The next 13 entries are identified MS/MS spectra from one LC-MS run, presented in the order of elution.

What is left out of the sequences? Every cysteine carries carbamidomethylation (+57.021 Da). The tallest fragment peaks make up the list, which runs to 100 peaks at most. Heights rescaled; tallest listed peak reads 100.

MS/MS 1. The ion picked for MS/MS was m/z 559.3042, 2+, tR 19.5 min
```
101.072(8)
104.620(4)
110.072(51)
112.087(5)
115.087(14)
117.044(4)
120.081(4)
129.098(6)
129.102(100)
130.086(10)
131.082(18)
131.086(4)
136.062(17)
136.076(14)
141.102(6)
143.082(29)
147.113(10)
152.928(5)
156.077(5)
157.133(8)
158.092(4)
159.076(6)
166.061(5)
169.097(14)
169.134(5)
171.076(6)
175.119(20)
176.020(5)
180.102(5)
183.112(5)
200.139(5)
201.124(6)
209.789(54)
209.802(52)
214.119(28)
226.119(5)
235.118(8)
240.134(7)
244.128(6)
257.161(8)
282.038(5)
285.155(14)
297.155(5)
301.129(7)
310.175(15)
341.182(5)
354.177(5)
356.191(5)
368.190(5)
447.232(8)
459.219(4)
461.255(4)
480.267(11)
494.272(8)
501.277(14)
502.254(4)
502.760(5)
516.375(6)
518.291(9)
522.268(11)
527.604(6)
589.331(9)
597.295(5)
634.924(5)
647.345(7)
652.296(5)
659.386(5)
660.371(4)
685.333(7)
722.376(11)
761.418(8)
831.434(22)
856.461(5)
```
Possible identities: {"AAAAATAAASAAAK as its M+1 isotope": "near certain, 98%"}
Assigned peaks: y1-H2O = 129.10, b2 = 143.08, b3 = 214.12, b4 = 285.16, a2 = 115.09, y1 = 147.11, y1-NH3 = 130.09, y6 = 518.29, y7 = 589.33, a4 = 257.16, y9 = 761.42, y2-NH3 = 201.12, b5 = 356.19, y2-H2O = 200.14, y8 = 660.37
Apparently also in the isolation window: SAKGDVLHYK [z=2] - b2 = 159.08, y2 = 310.18, y3 = 447.23, b5 = 459.22, y5 = 659.39, y7 = 831.43

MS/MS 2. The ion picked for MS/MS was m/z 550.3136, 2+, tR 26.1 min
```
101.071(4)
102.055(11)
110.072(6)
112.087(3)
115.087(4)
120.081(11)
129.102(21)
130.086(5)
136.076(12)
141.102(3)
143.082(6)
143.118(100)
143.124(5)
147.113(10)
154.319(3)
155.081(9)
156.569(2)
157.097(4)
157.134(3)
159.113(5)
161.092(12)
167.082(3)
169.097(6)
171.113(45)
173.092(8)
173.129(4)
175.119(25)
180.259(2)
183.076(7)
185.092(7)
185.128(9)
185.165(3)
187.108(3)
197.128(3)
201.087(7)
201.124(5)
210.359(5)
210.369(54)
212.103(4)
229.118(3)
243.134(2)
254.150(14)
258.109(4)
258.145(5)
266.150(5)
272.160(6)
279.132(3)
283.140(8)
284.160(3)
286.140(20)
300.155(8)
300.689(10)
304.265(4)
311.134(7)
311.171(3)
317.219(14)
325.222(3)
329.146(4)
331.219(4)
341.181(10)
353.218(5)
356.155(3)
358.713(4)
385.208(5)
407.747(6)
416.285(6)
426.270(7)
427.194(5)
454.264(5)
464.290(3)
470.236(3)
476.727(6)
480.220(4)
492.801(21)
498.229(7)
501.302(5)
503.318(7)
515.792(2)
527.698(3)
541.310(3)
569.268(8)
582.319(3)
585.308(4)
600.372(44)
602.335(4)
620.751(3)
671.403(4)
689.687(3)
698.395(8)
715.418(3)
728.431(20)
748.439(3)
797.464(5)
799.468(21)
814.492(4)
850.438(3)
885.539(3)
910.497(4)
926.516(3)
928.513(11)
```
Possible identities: {"AVEAGAPSVGIK as its M+1 isotope": "near certain, 99%"}
Assigned peaks: a2 = 143.12, b2 = 171.11, y6 = 600.37, y9 = 799.47, y1-H2O = 129.10, y8 = 728.43, y3 = 317.22, y10 = 928.51, immonium E = 102.06, y6^2+ = 300.69, y1 = 147.11, internal PSVG = 341.18, b3 = 300.16, y5 = 503.32, y4 = 416.29, a3 = 272.16, y1-NH3 = 130.09, internal PSV-H2O = 266.15, internal PSVGI = 454.26, internal EAG = 258.11, y7 = 671.40, internal EAGA = 329.15, y10-H2O = 910.50, internal PSV = 284.16

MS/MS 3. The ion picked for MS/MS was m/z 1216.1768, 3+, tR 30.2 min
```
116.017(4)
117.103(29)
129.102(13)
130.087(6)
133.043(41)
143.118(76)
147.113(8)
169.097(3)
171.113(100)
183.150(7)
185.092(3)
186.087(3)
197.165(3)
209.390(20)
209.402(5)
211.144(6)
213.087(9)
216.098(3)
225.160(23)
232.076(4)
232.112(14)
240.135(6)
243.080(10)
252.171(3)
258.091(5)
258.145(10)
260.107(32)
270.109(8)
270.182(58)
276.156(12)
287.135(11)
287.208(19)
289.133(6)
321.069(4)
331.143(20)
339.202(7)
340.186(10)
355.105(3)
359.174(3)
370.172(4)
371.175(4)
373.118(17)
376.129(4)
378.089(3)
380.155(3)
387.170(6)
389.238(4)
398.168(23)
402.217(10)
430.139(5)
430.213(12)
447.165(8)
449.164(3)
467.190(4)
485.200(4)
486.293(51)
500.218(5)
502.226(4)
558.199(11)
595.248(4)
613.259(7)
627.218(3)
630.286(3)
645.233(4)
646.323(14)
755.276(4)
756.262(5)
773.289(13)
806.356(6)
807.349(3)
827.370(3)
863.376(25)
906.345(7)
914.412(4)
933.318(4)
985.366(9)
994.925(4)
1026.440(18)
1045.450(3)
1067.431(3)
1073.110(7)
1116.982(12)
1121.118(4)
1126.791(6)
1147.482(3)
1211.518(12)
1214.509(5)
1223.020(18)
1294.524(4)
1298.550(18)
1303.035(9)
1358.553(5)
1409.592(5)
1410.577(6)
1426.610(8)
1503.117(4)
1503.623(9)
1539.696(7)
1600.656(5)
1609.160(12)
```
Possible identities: {"AVVCPDGQSQCPDGSTCCKLQSGQYGCCPLEK": "near certain, 99%"}
Assigned peaks: b2 = 171.11, a2 = 143.12, b3 = 270.18, y4 = 486.29, immonium C(cam) = 133.04, internal VC = 260.11, y7 = 863.38, internal PDGQ = 398.17, y21^2+ = 1223.02, y11 = 1298.55, y8 = 1026.44, internal CPD = 373.12, y5 = 646.32, internal VC-CO = 232.11, y1-H2O = 129.10, y28^2+ = 1609.16, y2 = 276.16, y19^2+ = 1116.98, y10 = 1211.52, b4 = 430.21, y2-H2O = 258.15, a4 = 402.22, internal PLE = 340.19, y26^2+ isotope = 1503.62, y22^2+ = 1303.04, internal PD = 213.09, y1 = 147.11, internal PDG = 270.11, y12 = 1426.61, internal PL-CO = 183.15, internal PDGQSQ = 613.26, y13 = 1539.70, y24^2+ = 1410.58, internal PL = 211.14, y6 = 806.36, y1-NH3 = 130.09, internal CK = 289.13, internal CPLE = 500.22, y21-NH3^2+ = 1214.51, y28-NH3^2+ = 1600.66, internal CPDG = 430.14, internal CP = 258.09, y12-NH3 = 1409.59, y23-NH3^2+ = 1358.55, internal CC = 321.07, internal PDGQS = 485.20, y26^2+ = 1503.12, b9 = 914.41, internal CPL = 371.18, internal SQC = 376.13, y22-NH3^2+ = 1294.52, y3 = 389.24, internal VVC = 359.17, internal GQ = 186.09, internal QS = 216.10, internal GCC = 378.09, internal CCK = 449.16, b8 = 827.37, b3-H2O = 252.17, internal PD-CO = 185.09

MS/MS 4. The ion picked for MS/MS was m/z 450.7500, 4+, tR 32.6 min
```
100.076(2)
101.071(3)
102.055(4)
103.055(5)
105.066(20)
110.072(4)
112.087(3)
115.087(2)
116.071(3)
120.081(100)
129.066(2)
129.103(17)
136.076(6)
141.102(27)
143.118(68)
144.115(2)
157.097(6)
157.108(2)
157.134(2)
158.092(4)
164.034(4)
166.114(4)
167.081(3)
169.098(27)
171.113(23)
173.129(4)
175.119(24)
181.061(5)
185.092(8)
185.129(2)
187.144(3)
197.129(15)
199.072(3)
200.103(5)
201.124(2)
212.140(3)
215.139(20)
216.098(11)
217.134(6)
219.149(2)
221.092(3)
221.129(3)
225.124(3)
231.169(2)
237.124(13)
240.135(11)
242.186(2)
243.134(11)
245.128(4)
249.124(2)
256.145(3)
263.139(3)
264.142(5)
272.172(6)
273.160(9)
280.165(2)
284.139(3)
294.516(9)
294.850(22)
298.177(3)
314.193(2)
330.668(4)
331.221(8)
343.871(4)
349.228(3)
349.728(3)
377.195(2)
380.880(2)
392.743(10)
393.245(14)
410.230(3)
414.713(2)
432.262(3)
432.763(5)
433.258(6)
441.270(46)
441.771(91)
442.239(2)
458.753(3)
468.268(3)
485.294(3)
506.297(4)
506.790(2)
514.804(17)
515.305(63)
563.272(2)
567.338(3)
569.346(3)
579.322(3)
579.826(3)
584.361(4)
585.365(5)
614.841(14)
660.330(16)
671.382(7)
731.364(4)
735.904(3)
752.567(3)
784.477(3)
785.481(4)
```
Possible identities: {"SQLEIAQLKQDVDRR as its M+1 isotope": "very likely, 90%"}
Assigned peaks: y1 = 175.12, y10^2+ = 614.84, b2 = 216.10, y4^2+ = 273.16, y2 = 331.22, y11^2+ = 671.38, y2^2+ = 166.11, immonium E = 102.06, b9^2+ = 506.30, y1-NH3 = 158.09, y10^3+ = 410.23, y9^2+ isotope = 579.83, immonium R-NH3 = 112.09, immonium Q = 101.07, y7^2+ = 458.75, b2-NH3 = 199.07, y9^2+ = 579.32, y12^2+ = 735.90, y2-NH3 = 314.19, y1-H2O = 157.11

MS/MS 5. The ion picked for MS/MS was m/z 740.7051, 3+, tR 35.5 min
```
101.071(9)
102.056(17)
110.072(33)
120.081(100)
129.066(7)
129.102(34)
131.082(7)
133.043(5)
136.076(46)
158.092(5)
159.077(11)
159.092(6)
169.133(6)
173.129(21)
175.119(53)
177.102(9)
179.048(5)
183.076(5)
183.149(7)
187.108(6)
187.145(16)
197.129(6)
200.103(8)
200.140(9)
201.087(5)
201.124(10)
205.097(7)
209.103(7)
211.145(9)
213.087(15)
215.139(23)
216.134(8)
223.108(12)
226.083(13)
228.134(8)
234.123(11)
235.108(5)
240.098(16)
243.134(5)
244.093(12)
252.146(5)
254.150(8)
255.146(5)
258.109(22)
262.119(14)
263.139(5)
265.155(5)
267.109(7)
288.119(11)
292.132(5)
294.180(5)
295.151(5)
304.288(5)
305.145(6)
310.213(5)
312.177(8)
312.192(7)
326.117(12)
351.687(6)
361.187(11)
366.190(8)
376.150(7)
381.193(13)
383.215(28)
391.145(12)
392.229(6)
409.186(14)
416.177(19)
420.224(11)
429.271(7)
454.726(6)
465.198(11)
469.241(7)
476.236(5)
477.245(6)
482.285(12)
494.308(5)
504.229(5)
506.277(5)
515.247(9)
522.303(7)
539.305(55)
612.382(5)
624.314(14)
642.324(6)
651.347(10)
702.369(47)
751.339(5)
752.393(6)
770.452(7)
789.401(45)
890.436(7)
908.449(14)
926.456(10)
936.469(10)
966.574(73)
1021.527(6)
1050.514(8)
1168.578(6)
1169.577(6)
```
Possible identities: {"LTGLHETSSIENFSYGVAHR as its M+2 isotope": "near certain, 99%"}
Assigned peaks: immonium F = 120.08, y5 = 539.31, y1 = 175.12, y6 = 702.37, immonium Y = 136.08, y7 = 789.40, immonium H = 110.07, y3 = 383.22, b2 = 215.14, internal SI-CO = 173.13, immonium E = 102.06, a2 = 187.15, b9-H2O = 908.45, internal NF = 262.12, internal EN-H2O = 226.08, internal EN = 244.09, y4 = 482.29, internal NF-CO = 234.12, internal TG = 159.08, y8 = 936.47, internal SI = 201.12, b6 = 651.35, b9 = 926.46, internal GVA = 228.13, y9 = 1050.51, b3-H2O = 254.15, y3-NH3 = 366.19, y2 = 312.18, internal HE = 267.11, internal AH = 209.10, b5 = 522.30, internal TG-CO = 131.08, y6^2+ = 351.69, b9-H2O^2+ = 454.73, b7 = 752.39, b11 isotope = 1169.58, b2-H2O = 197.13, b10-H2O = 1021.53, b11 = 1168.58, y2-NH3 = 295.15, internal IE = 243.13, y1-NH3 = 158.09, a5 = 494.31, internal FS = 235.11

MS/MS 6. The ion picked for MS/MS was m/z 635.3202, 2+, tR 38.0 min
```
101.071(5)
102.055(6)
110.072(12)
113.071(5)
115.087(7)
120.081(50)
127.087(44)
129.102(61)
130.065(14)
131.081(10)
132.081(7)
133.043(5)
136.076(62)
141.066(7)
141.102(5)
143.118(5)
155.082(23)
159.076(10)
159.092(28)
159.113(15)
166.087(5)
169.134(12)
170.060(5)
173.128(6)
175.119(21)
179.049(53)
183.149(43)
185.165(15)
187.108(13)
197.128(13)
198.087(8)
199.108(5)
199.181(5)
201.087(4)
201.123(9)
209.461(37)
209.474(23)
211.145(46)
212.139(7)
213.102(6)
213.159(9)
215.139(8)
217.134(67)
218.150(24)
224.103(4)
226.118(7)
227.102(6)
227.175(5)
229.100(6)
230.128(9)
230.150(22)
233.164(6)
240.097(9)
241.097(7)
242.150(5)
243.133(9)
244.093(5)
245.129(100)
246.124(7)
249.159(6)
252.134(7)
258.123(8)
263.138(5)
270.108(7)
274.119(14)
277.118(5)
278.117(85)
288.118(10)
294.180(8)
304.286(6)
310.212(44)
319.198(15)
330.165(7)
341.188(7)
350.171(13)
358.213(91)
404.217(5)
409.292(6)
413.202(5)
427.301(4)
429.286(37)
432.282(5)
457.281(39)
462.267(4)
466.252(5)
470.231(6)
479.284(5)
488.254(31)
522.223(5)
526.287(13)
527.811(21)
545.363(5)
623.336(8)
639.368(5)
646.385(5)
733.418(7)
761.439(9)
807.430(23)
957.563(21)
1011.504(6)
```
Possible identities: {"WAYDSALTVSR as its M+1 isotope": "near certain, 98%"}
Assigned peaks: y2-NH3 = 245.13, y7-H2O^2+ = 358.21, immonium Y = 136.08, immonium W = 159.09, y1 = 175.12, a2 = 230.13, b2 = 258.12, y7 = 733.42, y9 = 1011.50, y6 = 646.39, y4 = 462.27

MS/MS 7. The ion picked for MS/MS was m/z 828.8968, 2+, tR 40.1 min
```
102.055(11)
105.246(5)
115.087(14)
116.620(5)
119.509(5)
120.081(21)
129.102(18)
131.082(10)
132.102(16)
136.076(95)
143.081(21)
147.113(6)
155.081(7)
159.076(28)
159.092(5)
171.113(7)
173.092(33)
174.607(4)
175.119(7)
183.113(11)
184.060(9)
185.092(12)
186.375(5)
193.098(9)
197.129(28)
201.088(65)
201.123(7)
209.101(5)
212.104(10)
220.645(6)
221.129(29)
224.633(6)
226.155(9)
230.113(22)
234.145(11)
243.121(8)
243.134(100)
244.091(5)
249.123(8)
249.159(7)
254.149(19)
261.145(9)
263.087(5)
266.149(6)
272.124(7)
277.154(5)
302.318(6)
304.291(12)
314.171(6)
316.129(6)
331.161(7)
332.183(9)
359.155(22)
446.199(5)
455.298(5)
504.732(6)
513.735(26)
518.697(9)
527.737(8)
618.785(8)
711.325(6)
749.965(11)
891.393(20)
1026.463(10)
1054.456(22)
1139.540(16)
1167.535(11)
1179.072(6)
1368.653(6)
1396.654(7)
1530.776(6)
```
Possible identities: {"TFDREGQGYISAAEL": "near certain, 99%"}
Assigned peaks: y2-H2O = 243.13, immonium Y = 136.08, a2 = 221.13, internal SAA = 230.11, b9 = 1054.46, internal SAAE = 359.16, immonium F = 120.08, b8 = 891.39, y1 = 132.10, b10 = 1167.54, immonium E = 102.06, internal SAA-H2O = 212.10, a9 = 1026.46, y2 = 261.15, y3 = 332.18, b9^2+ = 527.74, b2 = 249.12, b11-H2O^2+ = 618.79, internal AAE = 272.12, b13 = 1396.65, a13 = 1368.65, y3-H2O = 314.17, b8^2+ = 446.20

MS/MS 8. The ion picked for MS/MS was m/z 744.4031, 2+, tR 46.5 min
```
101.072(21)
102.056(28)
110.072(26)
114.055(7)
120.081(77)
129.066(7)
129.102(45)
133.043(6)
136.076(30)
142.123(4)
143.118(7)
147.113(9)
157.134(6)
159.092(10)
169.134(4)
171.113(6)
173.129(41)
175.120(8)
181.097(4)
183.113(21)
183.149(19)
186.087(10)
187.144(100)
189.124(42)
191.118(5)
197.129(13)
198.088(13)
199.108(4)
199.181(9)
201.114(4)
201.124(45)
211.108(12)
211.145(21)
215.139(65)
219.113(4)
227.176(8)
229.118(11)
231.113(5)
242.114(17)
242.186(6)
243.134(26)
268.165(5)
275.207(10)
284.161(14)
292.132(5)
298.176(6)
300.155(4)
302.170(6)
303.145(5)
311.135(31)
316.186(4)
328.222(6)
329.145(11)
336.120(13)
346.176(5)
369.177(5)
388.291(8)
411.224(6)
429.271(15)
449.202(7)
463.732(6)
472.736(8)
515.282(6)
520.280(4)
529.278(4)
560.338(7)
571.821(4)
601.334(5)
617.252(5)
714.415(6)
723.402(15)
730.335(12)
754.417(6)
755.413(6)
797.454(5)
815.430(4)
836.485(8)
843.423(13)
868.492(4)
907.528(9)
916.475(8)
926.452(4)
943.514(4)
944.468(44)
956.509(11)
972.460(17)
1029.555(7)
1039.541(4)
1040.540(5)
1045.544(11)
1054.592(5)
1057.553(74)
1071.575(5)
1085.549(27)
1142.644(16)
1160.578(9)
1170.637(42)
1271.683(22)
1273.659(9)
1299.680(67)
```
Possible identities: {"TLLSERDELLEVA": "near certain, 99%"}
Assigned peaks: a2 = 187.14, b9 = 1057.55, b11 = 1299.68, b2 = 215.14, b8 = 944.47, y2 = 189.12, b10 = 1170.64, immonium E = 102.06, a11 = 1271.68, a10 = 1142.64, b2-H2O = 197.13, y10 = 1160.58, y11 = 1273.66, b8^2+ = 472.74, a8 = 916.48, a9 = 1029.56, b3 = 328.22, y2-H2O = 171.11, b8-H2O^2+ = 463.73, b9-H2O isotope = 1040.54, y3-H2O = 300.16, b9-H2O^2+ = 520.28, b9^2+ = 529.28, b9-H2O = 1039.54, b8-H2O = 926.45, b7 = 815.43

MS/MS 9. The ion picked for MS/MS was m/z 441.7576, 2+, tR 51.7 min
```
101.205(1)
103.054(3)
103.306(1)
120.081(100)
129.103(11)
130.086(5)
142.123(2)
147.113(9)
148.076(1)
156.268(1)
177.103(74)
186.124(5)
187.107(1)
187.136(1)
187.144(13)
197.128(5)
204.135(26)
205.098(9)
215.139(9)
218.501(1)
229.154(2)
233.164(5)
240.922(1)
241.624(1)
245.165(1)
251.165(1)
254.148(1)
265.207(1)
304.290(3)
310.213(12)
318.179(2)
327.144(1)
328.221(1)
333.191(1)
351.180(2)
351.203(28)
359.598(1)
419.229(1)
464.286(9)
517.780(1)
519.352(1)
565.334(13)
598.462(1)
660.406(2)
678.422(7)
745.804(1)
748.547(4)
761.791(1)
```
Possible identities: {"GFLTLFGK": "near certain, 99%"}
Assigned peaks: immonium F = 120.08, a2 = 177.10, y3 = 351.20, y2 = 204.14, internal LT-CO = 187.14, y5 = 565.33, internal LTL-H2O = 310.21, y1-H2O = 129.10, internal LT = 215.14, b2 = 205.10, y1 = 147.11, y4 = 464.29, y6 = 678.42, y2-H2O = 186.12, internal LT-H2O = 197.13, y1-NH3 = 130.09, y6-H2O = 660.41, b3 = 318.18, y2-NH3 = 187.11, y3-H2O = 333.19, b4 = 419.23, internal LTL = 328.22

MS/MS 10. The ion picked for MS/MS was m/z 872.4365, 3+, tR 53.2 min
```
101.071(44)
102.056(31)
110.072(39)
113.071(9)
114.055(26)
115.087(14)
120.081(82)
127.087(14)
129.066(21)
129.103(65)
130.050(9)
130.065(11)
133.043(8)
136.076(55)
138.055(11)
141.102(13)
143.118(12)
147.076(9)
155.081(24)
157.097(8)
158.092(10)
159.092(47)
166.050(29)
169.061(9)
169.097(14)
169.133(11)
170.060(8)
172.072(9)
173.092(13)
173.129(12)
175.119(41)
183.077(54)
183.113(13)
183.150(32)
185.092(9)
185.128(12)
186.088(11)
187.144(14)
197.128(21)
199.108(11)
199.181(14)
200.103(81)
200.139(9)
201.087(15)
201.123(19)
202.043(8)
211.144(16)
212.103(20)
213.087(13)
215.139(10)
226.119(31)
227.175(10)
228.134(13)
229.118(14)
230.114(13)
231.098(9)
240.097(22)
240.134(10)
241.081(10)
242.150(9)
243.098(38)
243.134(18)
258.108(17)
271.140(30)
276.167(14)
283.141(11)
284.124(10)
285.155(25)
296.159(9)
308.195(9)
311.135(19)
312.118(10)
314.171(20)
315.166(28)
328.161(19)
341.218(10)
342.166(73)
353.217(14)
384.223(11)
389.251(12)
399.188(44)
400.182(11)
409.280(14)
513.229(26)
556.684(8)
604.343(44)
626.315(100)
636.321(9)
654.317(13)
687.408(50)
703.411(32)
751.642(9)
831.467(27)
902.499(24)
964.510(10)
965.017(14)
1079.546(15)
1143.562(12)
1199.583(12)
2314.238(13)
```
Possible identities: {"AQQEGGDLGRQLEEAEAQVSQLTR as its M+2 isotope": "very likely, 90%"}
Assigned peaks: b2 = 200.10, b2-NH3 = 183.08, immonium Q = 101.07, y5 = 604.34, y1 = 175.12, y6 = 703.41, immonium E = 102.06, y7 = 831.47, y8 = 902.50, b3 = 328.16, b3-NH3 = 311.14, y2 = 276.17, y17^2+ isotope = 965.02, y21^2+ = 1143.56, y3 = 389.25, y17^2+ = 964.51, y1-NH3 = 158.09

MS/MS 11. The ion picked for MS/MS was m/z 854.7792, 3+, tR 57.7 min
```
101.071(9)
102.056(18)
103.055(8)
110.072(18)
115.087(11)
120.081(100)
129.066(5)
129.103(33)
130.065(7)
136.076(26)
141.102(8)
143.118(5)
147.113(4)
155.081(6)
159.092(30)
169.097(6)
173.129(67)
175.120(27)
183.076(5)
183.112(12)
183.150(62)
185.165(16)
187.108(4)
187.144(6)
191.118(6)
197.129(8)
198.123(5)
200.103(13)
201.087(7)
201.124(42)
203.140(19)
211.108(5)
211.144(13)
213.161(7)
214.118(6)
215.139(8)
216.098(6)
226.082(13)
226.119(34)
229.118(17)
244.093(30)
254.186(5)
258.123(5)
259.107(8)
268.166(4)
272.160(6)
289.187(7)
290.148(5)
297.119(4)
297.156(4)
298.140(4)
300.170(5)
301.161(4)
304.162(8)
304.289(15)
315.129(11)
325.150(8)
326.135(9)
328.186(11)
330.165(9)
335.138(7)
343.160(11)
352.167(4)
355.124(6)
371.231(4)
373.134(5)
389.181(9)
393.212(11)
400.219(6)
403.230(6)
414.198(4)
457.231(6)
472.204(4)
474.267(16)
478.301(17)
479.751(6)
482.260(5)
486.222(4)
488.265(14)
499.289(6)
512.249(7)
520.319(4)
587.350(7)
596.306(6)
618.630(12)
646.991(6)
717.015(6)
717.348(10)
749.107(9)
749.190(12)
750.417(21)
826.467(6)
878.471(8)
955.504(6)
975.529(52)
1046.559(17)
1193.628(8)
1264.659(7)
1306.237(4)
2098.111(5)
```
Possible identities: {"SLAQVDLVEVNEAFAPQYLAVER as its M+1 isotope": "very likely, 95%"}
Assigned peaks: immonium F = 120.08, a2 = 173.13, y8 = 975.53, b2 = 201.12, y1 = 175.12, immonium Y = 136.08, y6 = 750.42, immonium E = 102.06, y9 = 1046.56, y4 = 474.27, y8^2+ = 488.27, b2-H2O = 183.11, internal VDL = 328.19, internal NEA = 315.13, internal QVD = 343.16, internal PQY = 389.18, immonium Q = 101.07, y10 = 1193.63, y7 = 878.47, y2 = 304.16, y5 = 587.35, y11 = 1264.66, b9 = 955.50, b3 = 272.16, b6-H2O = 596.31, b4 = 400.22, y3 = 403.23, internal DLVE = 457.23, b5 = 499.29, y8-NH3^2+ = 479.75, b8 = 826.47, b5-NH3 = 482.26, internal AFA = 290.15, internal EVNE = 472.20, internal NEA-H2O = 297.12, internal AQVD = 414.20, internal APQ = 297.16

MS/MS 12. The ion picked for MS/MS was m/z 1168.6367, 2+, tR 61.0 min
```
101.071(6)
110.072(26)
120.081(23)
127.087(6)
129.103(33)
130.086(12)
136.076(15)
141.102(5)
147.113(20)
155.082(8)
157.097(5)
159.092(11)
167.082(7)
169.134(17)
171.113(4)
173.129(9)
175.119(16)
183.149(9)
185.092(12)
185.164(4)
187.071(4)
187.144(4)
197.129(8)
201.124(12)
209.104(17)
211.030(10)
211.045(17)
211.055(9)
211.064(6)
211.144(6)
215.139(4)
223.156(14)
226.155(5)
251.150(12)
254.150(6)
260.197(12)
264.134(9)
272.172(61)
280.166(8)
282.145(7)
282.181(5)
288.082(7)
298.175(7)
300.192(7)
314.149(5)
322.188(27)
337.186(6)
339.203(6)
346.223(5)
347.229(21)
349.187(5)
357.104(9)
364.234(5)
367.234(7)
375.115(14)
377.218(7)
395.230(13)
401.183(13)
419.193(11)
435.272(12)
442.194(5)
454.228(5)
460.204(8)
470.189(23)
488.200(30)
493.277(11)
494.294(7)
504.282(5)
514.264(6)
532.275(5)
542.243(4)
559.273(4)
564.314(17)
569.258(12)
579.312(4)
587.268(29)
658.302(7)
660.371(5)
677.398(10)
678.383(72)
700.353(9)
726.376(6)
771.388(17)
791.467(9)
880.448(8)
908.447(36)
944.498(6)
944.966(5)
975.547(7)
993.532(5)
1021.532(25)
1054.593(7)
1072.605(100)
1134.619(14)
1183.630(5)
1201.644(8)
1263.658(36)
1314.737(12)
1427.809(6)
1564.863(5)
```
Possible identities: {"DGDSLVIAHILEPPSLPSFSLK as its M+1 isotope": "near certain, 99%"}
Assigned peaks: y10 = 1072.61, y6 = 678.38, b9 = 908.45, b12 = 1263.66, y1-H2O = 129.10, b5 = 488.20, b6 = 587.27, internal IAH = 322.19, immonium H = 110.07, b10 = 1021.53, b5-H2O = 470.19, immonium F = 120.08, y3 = 347.23, y1 = 147.11, b8 = 771.39, internal AH = 209.10, internal HI-CO = 223.16, b4 = 375.12, b11 = 1134.62, internal PPSL = 395.23, internal IAHI = 435.27, internal SL = 201.12, y12 = 1314.74, y2 = 260.20, b6-H2O = 569.26, y1-NH3 = 130.09, internal PS = 185.09, internal HI = 251.15, internal HILE = 493.28, internal PSFS = 419.19, internal LP-CO = 183.15, b4-H2O = 357.10, internal SL-CO = 173.13, b7 = 700.35, y7 = 791.47, internal PPS-H2O = 264.13, a5 = 460.20, y11 = 1201.64, internal PSL-H2O = 280.17, a9 = 880.45, y4 = 494.29, y10-H2O = 1054.59, internal PPS = 282.15, internal PS-H2O = 167.08, internal SLV = 300.19, internal PSL = 298.18, y9 = 975.55, b3 = 288.08, y13 = 1427.81, internal LP = 211.14, internal PS-CO = 157.10, y14 = 1564.86, internal PSFSL = 532.28, a10 = 993.53, y6-H2O = 660.37, y11-H2O = 1183.63, internal SLV-H2O = 282.18, internal HIL = 364.23, a6 = 559.27, internal PPSLPS = 579.31

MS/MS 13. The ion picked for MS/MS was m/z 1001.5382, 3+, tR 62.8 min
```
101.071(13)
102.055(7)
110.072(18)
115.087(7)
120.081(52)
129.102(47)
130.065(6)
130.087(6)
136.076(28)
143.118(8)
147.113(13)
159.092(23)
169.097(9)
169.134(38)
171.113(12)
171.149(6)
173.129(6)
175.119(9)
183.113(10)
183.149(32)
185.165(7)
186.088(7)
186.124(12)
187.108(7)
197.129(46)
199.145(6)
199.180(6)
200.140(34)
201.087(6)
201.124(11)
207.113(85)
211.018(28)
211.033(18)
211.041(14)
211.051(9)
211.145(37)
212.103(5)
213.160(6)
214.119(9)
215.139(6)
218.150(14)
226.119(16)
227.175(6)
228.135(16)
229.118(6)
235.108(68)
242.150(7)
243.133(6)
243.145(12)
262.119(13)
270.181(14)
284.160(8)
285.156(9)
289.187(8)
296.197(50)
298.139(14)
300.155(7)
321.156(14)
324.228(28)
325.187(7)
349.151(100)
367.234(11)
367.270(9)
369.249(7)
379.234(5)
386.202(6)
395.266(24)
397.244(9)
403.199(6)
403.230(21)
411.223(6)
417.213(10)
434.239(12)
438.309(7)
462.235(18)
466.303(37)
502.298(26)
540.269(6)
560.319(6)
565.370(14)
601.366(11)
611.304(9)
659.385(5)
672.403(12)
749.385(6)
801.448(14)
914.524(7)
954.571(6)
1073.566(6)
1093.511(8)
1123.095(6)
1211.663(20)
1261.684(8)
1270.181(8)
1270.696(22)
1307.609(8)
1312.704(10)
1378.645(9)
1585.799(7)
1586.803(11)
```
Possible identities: {"SFNLPVVVAVN[Deamidated]KFGTDTPAELEAVVNAAK as its M+1 isotope": "very likely, 85%"}
Assigned peaks: b3 = 349.15, a2 = 207.11, b2 = 235.11, immonium F = 120.08, internal PVV = 296.20, y1-H2O = 129.10, internal PVVVA = 466.30, y2-H2O = 200.14, y5 = 502.30, internal PVVV = 395.27, y4 = 403.23, y12 = 1211.66, b4 = 462.24, a3 = 321.16, y8 = 801.45, internal PVVVAV = 565.37, y2 = 218.15, internal VVA = 270.18, internal PAE = 298.14, y1 = 147.11, y7 = 672.40, a4 = 434.24, y16 isotope = 1586.80, y6 = 601.37, y2-NH3 = 201.12, y13 = 1312.70, internal VNA = 285.16, internal PAELEA = 611.30, y3 = 289.19, y25-H2O^2+ = 1261.68, y9 = 914.52, internal EAV = 300.16, y16 = 1585.80, internal VVVA = 369.25, immonium E = 102.06, internal NLP = 325.19, internal PAELE = 540.27, y4-NH3 = 386.20, y22^2+ = 1123.10, internal PAEL = 411.22, y1-NH3 = 130.09

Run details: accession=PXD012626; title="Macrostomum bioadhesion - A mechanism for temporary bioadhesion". The sample was sourced from Macrostomum lignano. Digestion enzyme: trypsin. Instrument = Q Exactive; fragmentation = HCD.